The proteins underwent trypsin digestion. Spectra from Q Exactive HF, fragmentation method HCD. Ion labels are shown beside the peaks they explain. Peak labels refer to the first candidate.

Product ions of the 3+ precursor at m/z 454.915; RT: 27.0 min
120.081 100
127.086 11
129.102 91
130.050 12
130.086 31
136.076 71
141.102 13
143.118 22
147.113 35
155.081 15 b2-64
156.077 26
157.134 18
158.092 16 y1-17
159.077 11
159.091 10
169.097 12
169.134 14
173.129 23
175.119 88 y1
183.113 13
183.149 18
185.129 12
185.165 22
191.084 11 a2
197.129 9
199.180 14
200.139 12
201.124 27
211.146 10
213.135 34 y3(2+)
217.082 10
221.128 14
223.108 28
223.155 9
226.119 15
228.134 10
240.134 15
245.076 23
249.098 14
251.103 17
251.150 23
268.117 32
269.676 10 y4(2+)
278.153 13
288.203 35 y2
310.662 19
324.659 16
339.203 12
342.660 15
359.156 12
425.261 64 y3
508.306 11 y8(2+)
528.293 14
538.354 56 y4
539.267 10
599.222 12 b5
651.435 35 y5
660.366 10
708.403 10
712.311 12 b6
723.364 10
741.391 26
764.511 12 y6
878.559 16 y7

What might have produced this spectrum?
M(ox)AEHNLLLHLR
Confidence in the match: very high, 99%
Alternatives: n/a

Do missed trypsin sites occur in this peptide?
No.

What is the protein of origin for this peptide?
Endoribonuclease LACTB2 (Lactb2, Q99KR3), residues 256 to 266.

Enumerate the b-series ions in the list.
b5 and b6.

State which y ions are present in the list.
y1, y2, y3, y4, y5, y6, y7 and y8.